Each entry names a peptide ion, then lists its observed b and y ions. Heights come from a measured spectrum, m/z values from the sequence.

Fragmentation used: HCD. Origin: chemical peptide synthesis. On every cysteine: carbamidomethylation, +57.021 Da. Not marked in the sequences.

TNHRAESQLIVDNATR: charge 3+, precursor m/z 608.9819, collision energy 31
175.119	5	y1
216.098	7	b2
276.167	2	y2
338.175	3	y6²⁺
347.204	2	y3
353.157	2	b3
355.172	7	b6²⁺
394.717	3	y7²⁺
398.688	5	b7²⁺
461.247	25	y4
462.718	77	b8²⁺
509.258	2	b4
519.260	76	b9²⁺
575.802	15	b10²⁺
576.274	47	y5
580.295	3	b5
625.336	2	b11²⁺
675.342	100	y6
682.849	2	b12²⁺
709.338	6	b6
736.894	3	y13²⁺
788.426	51	y7
796.370	4	b7
805.424	12	y14²⁺
901.510	15	y8
924.428	23	b8
1037.512	22	b9
1150.596	4	b10

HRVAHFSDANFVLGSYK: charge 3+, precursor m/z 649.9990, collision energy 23
147.113	20	y1
301.169	60	b5²⁺
310.176	10	y2
374.704	95	b6²⁺
418.220	60	b7²⁺
454.230	35	y4
464.273	10	b4
475.733	100	b8²⁺
511.252	75	b9²⁺
567.314	40	y5
568.273	80	b10²⁺
601.332	60	b5
641.807	100	b11²⁺
666.382	50	y6
674.333	40	y12²⁺
691.342	50	b12²⁺
742.862	15	y13²⁺
747.884	25	b13²⁺
748.400	35	b6
776.394	5	b14²⁺
813.451	30	y7
819.910	15	b15²⁺
827.915	10	y15²⁺
901.442	15	b16²⁺
927.493	45	y8
998.531	30	y9
1113.557	25	y10
1200.589	45	y11
1347.658	5	y12

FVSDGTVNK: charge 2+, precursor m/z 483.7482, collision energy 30
147.113	15	y1
247.144	20	b2
261.156	16	y2
334.176	2	b3
360.224	5	y3
360.680	2	y7²⁺
518.293	16	y5
633.320	14	y6
720.352	100	y7
819.421	10	y8

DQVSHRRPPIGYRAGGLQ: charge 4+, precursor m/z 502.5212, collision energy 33
147.076	30	y1
244.093	9	b2
440.231	5	b7²⁺
521.615	1	b13³⁺
545.294	6	b14³⁺
555.641	10	y15³⁺
564.301	3	b15³⁺
583.308	100	b16³⁺
588.664	47	y16³⁺
601.342	4	y6
621.003	49	b17³⁺
622.336	1	b11²⁺
631.350	4	y17³⁺

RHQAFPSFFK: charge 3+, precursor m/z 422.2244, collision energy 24
147.113	7	y1
147.587	3	b2²⁺
211.617	38	b3²⁺
247.135	66	b4²⁺
294.167	13	b2
313.171	27	y5²⁺
320.669	17	b5²⁺
386.705	5	y6²⁺
412.712	3	b7²⁺
422.226	62	b3
441.250	7	y3
493.263	62	b4
528.282	13	y4
625.334	100	y5
640.331	19	b5
772.403	14	y6
824.416	2	b7
843.440	5	y7
971.485	4	b8

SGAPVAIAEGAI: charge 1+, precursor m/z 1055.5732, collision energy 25
216.098	1	b3
260.160	2	y3
313.151	4	b4
389.203	4	y4
412.219	19	b5
460.240	8	y5
483.256	74	b6
573.324	14	y6
596.340	100	b7
644.361	11	y7
667.377	51	b8
796.420	40	b9
840.483	25	y9
853.441	26	b10
911.520	2	y10
924.479	45	b11

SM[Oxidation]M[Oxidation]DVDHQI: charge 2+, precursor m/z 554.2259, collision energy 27
235.075	69	b2
260.160	10	y2
382.110	13	b3
397.219	12	y3
424.649	7	b7²⁺
488.679	32	b8²⁺
497.137	14	b4
510.710	24	y8²⁺
512.246	23	y4
596.205	9	b5
611.315	17	y5
711.232	7	b6
726.342	37	y6
848.291	15	b7
873.377	100	y7

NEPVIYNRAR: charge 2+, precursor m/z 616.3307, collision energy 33
175.119	8	y1
244.093	11	b2
246.156	2	y2
341.146	5	b3
396.727	3	y6²⁺
440.214	2	b4
494.788	100	y8²⁺
516.300	2	y4
559.309	6	y9²⁺
679.363	5	y5
792.448	3	y6
891.516	2	y7
988.569	8	y8
1057.542	1	b9

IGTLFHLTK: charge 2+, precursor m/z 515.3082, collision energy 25
147.113	13	y1
171.113	23	b2
248.160	17	y2
272.160	19	b3
361.245	12	y3
379.732	6	y6²⁺
430.255	58	y7²⁺
458.766	67	y8²⁺
498.303	26	y4
645.372	60	y5
669.372	12	b6
758.456	33	y6
782.456	9	b7
859.504	33	y7
883.504	10	b8
916.525	100	y8

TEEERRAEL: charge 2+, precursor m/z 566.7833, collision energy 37
132.102	30	y1
231.098	96	b2
322.696	100	y5²⁺
360.140	11	b3
387.217	81	y6²⁺
401.196	47	b6²⁺
436.715	13	b7²⁺
451.738	80	y7²⁺
489.183	4	b4
501.236	58	b8²⁺
516.259	16	y8²⁺
645.284	8	b5

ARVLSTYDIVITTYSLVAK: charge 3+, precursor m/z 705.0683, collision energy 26
147.113	4	y1
218.150	10	y2
317.218	7	y3
430.302	7	y4
440.298	7	b4
441.750	3	y8²⁺
453.738	25	b8²⁺
498.292	5	y9²⁺
510.280	33	b9²⁺
517.334	13	y5
527.330	3	b5
547.826	1	y10²⁺
559.814	32	b10²⁺
616.356	7	b11²⁺
628.378	5	b6
666.880	9	b12²⁺
680.398	33	y6
781.445	47	y7
791.441	6	b7
882.493	100	y8
906.468	77	b8
995.577	74	y9
1019.552	71	b9
1094.646	23	y10
1118.620	51	b10
1207.730	2	y11
1231.704	6	b11
1322.757	1	y12

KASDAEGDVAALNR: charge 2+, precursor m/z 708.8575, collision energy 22
200.139	27	b2
287.171	6	b3
289.162	15	y2
402.198	88	b4
402.246	12	y3
473.235	24	b5
473.283	12	y4
544.320	36	y5
602.278	55	b6
643.389	100	y6
644.810	15	y13²⁺
758.416	21	y7
774.326	73	b8
815.437	85	y8
873.395	30	b9
1015.517	97	y10
1130.544	18	y11
1217.576	67	y12
1242.596	6	b13
1288.613	70	y13

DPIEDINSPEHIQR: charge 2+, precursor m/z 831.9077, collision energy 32
175.119	14	y1
213.087	43	b2
303.178	22	y2
326.171	35	b3
416.262	16	y3
433.728	3	y7²⁺
455.214	41	b4
490.749	1	y8²⁺
547.291	4	y9²⁺
553.320	29	y4
570.241	51	b5
604.805	5	y10²⁺
669.326	16	y11²⁺
682.363	7	y5
683.325	18	b6
725.868	5	y12²⁺
774.394	36	y13²⁺
779.416	72	y6
797.368	3	b7
866.448	53	y7
884.400	7	b8
980.491	100	y8
1093.575	42	y9
1208.602	60	y10
1247.554	4	b11
1337.644	70	y11
1360.638	3	b12
1450.729	14	y12
1488.697	2	b13